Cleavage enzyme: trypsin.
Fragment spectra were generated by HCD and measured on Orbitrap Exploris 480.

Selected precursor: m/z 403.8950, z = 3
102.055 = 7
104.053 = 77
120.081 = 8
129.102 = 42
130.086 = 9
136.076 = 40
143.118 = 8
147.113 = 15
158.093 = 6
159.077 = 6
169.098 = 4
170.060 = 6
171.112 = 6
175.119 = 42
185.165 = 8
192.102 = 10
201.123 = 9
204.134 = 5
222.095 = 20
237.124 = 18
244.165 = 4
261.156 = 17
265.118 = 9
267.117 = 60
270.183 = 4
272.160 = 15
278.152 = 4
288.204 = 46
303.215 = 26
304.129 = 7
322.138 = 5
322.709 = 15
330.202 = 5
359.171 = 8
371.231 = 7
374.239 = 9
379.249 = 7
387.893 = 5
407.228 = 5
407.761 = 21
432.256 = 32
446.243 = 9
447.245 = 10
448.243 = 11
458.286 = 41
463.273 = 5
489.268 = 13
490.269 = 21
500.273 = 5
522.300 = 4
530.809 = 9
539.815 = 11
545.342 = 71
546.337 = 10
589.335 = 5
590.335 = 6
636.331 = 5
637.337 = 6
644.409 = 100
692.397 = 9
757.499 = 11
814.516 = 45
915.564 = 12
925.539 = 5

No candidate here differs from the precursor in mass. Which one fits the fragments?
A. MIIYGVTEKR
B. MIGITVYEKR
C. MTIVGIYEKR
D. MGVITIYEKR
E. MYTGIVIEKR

E
Matched b and y ions by option: 4 for A, 4 for B, 4 for C, 4 for D and 13 for E.

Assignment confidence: almost certain
Assignments:
ion	m/z
imm. E	102.055
imm. M	104.053
imm. Y	136.076
internal GI-CO	143.118
y1-NH3	158.093
internal TG	159.077
internal GI	171.112
y1	175.119
internal YT-CO	237.124
internal YT	265.118
a2	267.117
internal GIV	270.183
internal TGI	272.160
y2	303.215
internal YTG-H2O	304.129
internal YTG	322.138
y5(2+)	322.709
internal IEK	371.231
y6(2+)	379.249
y7(2+)	407.761
y3	432.256
y8(2+)	458.286
y9-H2O(2+)	530.809
y9(2+)	539.815
y4	545.342
y5	644.409
y6	757.499
y7	814.516
y8	915.564